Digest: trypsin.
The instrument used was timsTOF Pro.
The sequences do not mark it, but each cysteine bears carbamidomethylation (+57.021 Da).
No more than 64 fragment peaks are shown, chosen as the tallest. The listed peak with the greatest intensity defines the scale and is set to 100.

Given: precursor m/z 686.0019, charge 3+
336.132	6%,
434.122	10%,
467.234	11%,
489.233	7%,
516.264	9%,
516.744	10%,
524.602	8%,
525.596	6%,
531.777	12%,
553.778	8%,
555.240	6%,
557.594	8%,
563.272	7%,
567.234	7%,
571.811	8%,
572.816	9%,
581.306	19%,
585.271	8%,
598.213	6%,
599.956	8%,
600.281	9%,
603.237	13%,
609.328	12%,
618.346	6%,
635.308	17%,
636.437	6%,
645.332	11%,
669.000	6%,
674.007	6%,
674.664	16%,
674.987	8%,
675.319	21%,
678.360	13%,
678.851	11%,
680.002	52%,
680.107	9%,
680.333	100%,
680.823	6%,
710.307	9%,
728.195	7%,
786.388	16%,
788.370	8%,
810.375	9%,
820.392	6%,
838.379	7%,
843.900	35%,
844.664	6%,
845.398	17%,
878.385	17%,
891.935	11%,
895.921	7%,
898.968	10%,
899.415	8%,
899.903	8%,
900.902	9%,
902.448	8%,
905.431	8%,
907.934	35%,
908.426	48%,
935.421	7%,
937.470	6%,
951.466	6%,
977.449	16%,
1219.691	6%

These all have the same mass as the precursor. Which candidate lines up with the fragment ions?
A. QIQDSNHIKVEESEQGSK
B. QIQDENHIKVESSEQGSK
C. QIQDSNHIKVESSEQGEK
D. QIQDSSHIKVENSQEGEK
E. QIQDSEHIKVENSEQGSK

Choice E (QIQDSEHIKVENSEQGSK). Matched b and y ions: 4 for A, 5 for B, 3 for C, 3 for D and 10 for E.

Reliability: 0.99
Peaks accounted for: 467.234 b_4-H2O, 489.233 y_9++, 531.777 b_9-NH3++, 555.240 b_5-NH3, 581.306 b_10-NH3++, 635.308 y_6, 645.332 b_11-H2O++, 678.360 y_12++, 680.002 precursor-H2O+++, 680.333 precursor-NH3+++, 786.388 y_14++, 810.375 b_14-H2O++, 838.379 b_7, 843.900 y_15++, 878.385 y_8, 899.415 y_16-NH3++, 907.934 y_16++, 951.466 b_8, 977.449 y_9